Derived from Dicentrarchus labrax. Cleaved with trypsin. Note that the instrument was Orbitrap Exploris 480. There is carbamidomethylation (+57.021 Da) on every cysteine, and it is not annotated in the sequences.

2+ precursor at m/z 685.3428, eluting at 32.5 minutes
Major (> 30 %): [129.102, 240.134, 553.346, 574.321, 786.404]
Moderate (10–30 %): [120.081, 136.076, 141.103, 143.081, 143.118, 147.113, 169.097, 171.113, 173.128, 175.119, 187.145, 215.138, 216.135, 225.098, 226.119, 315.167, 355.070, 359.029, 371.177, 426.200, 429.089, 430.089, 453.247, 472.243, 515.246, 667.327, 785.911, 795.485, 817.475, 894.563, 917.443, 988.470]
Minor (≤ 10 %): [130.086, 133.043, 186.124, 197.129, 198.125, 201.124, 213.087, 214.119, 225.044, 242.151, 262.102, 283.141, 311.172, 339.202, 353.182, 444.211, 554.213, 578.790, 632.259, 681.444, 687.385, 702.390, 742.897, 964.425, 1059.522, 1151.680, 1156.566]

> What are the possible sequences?
AAAPAAMPDPGATTK
Posterior probability: 99%

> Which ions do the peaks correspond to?
129.102: y1-H2O; 130.086: y1-NH3; 143.081: b2; 147.113: y1; 186.124: a3; 214.119: b3; 226.119: int. PGA; 240.134: int. AAP; 311.172: b4; 371.177: int. PAAM; 453.247: b6; 574.321: y6; 578.790: y12++; 786.404: y8; 917.443: y9; 988.470: y10; 1059.522: y11; 1156.566: y12